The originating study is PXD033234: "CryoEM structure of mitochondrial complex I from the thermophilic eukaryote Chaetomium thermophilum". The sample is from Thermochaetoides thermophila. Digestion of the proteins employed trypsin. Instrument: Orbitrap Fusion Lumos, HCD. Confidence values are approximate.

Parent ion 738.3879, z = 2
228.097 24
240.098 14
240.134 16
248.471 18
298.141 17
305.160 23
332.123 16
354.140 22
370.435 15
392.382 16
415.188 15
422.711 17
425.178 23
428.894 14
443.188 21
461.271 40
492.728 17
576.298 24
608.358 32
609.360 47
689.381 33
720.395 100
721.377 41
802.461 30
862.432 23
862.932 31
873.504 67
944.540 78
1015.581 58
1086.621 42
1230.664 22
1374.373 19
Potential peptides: {"GTSGSAAAALLDGEKK": "99%"}
Modifications: none
Molecular formula: C61H106N18O24
Mass error: -1.0 ppm
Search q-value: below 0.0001
Protein: Spo7-like protein (CTHT_0038020, G0S894)
Precursor neutral mass: 1474.761 Da
Residues the ladder does not order: G1-S3, G4-S5, G13-K16
Assignments:
  228.10 b3-H2O
  443.19 b6-H2O
  461.27 y4
  576.30 y5
  689.38 y6
  802.46 y7
  873.50 y8
  944.54 y9
  1015.58 y10
  1086.62 y11
  1230.66 y13